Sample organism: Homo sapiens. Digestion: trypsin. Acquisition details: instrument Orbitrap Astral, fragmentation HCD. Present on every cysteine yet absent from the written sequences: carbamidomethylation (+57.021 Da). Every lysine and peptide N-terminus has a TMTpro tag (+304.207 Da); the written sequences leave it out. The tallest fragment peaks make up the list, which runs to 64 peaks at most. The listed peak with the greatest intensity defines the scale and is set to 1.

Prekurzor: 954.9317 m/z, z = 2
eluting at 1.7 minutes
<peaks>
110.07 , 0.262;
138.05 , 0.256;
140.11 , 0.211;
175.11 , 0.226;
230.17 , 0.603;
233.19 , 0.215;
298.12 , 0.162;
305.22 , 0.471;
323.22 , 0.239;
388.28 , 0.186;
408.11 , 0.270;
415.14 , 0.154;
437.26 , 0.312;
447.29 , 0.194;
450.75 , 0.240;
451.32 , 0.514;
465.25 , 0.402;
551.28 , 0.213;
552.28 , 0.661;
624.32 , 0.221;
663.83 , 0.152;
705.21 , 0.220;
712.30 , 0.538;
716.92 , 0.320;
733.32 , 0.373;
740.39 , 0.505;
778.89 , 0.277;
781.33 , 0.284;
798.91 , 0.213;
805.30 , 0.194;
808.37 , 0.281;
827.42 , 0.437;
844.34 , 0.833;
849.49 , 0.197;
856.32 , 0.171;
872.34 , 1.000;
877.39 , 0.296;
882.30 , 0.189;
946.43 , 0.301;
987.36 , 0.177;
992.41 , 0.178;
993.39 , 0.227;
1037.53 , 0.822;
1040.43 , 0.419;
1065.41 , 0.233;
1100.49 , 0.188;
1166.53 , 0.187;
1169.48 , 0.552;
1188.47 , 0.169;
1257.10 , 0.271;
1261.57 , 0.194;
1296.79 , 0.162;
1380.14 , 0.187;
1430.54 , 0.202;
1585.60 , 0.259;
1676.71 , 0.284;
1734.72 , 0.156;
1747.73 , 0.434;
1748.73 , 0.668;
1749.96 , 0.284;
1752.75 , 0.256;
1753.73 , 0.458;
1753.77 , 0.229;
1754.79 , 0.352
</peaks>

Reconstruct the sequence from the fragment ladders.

A neutral mass of 1907.849 Da follows from the precursor at m/z 954.9317 with charge 2+.

The y ions, taken from the C-terminus, build up from water plus a proton (19.018):
y1 451.32: +432.30 = K(+304.21)
y3 740.39: +289.07 = possibly C(+57.02) + E
y? 1037.53: +297.14 = a gap (residues unknown)
Step from the final y ion to the whole peptide (MH+): 871.33 = a gap (residues unknown)

Start at 1.007 (a proton) and follow the b series from the N-terminus:
b1 465.25: +464.24 = C(+57.02) with the terminal +304.21
b2 552.28: +87.03 = S
b3 712.30: +160.02 = C(+57.02)
b4 872.34: +160.04 = C(+57.02)
b6 1040.43: +168.09 = possibly A + P
b7 1169.48: +129.05 = E
End of the b ladder to MH+ - H2O: 721.37 = a gap (residues unknown)

These singly charged ions give only part of the sequence: CSCC[168.09 Da]E[289.07 Da]K.

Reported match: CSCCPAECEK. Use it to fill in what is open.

168.09 = PA (calculated 168.090)
289.07 = C[Carbamidomethyl]E (calculated 289.073)
Calculated mass 1907.850 Da; observed 1907.849 Da.

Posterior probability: 99%
Fragment matches:
m/z 451.32: y1
m/z 740.39: y3
m/z 1037.53: y6
m/z 465.25: b1
m/z 552.28: b2
m/z 712.30: b3
m/z 872.34: b4
m/z 1040.43: b6
m/z 1169.48: b7
m/z 844.34: a4
m/z 946.43: p-NH3(2+)
m/z 305.22: cleaved tag